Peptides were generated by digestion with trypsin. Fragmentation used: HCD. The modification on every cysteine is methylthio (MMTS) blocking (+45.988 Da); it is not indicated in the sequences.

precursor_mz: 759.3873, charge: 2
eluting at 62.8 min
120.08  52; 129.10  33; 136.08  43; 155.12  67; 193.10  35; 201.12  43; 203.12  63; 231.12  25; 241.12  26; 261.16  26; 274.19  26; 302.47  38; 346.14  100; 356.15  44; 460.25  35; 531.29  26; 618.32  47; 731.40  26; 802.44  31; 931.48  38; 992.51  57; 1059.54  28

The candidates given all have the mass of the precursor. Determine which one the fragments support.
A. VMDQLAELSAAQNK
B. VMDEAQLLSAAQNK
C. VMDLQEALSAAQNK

Answer C: VMDLQEALSAAQNK. Totals of matched b and y ions: 8 for A, 7 for B and 10 for C.

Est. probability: 99%
Peak labels:
* 129.10 = y1-H2O
* 201.12 = int. LS
* 203.12 = a2
* 231.12 = b2
* 261.16 = y2
* 346.14 = b3
* 460.25 = y4
* 531.29 = y5
* 618.32 = y6
* 731.40 = y7
* 802.44 = y8
* 931.48 = y9
* 1059.54 = y10